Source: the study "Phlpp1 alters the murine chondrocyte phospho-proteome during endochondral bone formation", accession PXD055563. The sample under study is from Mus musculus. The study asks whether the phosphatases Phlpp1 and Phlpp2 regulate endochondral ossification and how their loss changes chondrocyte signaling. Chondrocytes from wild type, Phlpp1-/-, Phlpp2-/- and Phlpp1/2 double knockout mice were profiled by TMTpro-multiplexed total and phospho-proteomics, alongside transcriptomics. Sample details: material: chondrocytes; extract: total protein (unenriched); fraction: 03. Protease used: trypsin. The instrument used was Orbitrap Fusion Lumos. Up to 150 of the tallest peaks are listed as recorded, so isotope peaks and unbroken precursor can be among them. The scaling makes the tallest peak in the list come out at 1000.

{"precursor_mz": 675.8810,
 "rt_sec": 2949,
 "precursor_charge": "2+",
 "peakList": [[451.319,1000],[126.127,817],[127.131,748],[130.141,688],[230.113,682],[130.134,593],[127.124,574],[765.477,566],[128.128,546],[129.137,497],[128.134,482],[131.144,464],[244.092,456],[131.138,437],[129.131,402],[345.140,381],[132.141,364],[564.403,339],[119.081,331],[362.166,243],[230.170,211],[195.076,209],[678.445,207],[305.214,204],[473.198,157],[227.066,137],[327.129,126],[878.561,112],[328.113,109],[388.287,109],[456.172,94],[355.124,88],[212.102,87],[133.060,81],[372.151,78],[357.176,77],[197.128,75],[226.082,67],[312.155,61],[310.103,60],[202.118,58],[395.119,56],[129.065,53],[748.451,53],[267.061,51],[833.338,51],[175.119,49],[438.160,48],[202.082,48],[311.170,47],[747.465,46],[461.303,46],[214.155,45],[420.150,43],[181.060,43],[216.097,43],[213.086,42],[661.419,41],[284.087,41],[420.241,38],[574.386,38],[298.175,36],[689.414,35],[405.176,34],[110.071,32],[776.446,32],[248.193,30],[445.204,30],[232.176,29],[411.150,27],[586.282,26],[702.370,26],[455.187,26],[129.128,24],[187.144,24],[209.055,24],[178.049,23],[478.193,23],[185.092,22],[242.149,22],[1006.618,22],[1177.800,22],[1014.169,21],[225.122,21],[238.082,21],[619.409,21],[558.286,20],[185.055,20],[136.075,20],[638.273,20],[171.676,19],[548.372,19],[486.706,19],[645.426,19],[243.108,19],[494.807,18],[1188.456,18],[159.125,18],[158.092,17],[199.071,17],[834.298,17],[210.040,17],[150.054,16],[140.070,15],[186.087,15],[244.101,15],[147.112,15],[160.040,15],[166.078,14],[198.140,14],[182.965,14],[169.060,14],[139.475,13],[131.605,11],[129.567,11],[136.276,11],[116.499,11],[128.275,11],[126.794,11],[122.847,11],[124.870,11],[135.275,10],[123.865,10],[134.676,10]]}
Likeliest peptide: TQDQISNIK[TMTpro] 99%
Mods: a TMTpro tag on K9; Mass error: -0.1 ppm; Share of listed intensity explained: 78%; Bonds covered: 7 of 8; Protein: LIM and SH3 domain protein 1 (Lasp1, Q61792); Measured neutral mass: 1349.747 Da; Residues the ladder does not order: T1-Q2
Annotated peaks: y1 451.319, y2 564.403, y3 678.445, y4 765.477, y5 878.561, y6 1006.618, b2 230.113, b3 345.140, b4 473.198, b5 586.282, y3-NH3 661.419, y4-H2O 747.465, y4-NH3 748.451, y6-H2O^2 494.807, b2-H2O 212.102, b2-NH3 213.086, b3-H2O 327.129, b3-NH3 328.113, b4-H2O 455.187, b4-NH3 456.172, a2 202.118, a4 445.204, a5 558.286, internal SN 202.082, internal QI-CO 214.155, internal QD-CO 216.097, internal QI 242.149, internal QD 244.092, internal DQI 357.176, internal QDQ 372.151, tag ion 305.214, reporter 126.127, reporter 127.124, reporter 127.131, reporter 128.128, reporter 128.134, reporter 129.128, reporter 129.131, reporter 129.137, reporter 130.134, reporter 130.141, reporter 131.138, reporter 131.144, reporter 132.141